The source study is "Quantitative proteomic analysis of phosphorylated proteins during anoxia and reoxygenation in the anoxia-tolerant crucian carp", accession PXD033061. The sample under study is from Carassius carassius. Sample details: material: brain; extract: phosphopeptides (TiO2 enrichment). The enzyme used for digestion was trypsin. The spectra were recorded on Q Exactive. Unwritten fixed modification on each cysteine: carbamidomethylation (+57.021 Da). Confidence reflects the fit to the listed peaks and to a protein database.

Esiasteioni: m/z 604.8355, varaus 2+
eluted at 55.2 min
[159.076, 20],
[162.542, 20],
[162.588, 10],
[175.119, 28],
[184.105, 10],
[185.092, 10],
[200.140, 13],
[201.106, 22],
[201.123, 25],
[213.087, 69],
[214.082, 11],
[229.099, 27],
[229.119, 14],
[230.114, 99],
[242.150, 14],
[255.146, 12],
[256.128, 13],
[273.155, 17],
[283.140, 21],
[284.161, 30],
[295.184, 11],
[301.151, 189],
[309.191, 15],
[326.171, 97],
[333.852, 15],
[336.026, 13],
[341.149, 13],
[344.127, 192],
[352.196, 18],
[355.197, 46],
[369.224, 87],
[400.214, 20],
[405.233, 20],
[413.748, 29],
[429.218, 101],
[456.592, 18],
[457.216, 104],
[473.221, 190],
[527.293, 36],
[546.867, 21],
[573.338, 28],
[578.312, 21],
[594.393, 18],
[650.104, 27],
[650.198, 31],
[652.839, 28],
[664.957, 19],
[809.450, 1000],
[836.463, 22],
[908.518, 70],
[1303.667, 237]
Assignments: y1 (175.119) | y3 (369.224) | y7 (809.450) | y7 2+ (405.233) | y8 (908.518) | b2 (159.076) | b3 (230.114) | b4 (301.151) | b5 (400.214) | y2-NH3 (255.146) | y3-NH3 (352.196) | b4-H2O (283.140) | a4 (273.155) | internal AAV (242.150)
Assignment: SAAAVPTLEPPR
Probability: 99%
Modified residues: none | Molecular formula: C53H89N15O17 | Calculated mass: 1207.6561 Da | Explained intensity: 50% | Backbone bonds with an ion: 6 of 11 | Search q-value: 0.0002 | Measured neutral mass: 1207.656 Da | Order taken from the database: S1-A2, P6-E9